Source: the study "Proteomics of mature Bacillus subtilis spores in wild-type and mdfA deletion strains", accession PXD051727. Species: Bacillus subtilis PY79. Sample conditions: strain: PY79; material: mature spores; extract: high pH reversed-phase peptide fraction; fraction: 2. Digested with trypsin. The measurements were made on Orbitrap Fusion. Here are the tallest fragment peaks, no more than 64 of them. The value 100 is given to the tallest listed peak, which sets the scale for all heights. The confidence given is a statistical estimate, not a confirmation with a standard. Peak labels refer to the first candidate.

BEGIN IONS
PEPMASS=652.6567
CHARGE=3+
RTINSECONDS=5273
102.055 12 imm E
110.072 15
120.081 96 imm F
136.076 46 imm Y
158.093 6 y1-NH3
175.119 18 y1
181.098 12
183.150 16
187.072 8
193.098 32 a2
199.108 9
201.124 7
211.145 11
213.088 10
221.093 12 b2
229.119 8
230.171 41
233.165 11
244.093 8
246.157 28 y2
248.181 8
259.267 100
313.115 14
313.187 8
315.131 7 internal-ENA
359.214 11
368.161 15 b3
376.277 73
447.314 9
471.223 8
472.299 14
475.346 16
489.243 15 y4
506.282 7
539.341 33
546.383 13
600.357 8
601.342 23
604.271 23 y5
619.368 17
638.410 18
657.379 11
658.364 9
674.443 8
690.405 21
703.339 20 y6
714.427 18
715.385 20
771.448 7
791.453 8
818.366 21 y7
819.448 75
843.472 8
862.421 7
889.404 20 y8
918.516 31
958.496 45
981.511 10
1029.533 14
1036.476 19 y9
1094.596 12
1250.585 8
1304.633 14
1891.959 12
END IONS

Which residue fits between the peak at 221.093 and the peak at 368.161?
The match is phenylalanine (F): gap 147.068, residue mass 147.068.

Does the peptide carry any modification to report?
Modifications to report: none.

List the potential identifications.
GYFIQPTIFADVDENAR (99%)

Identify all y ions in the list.
y1, y2, y4, y5, y6, y7, y8 and y9.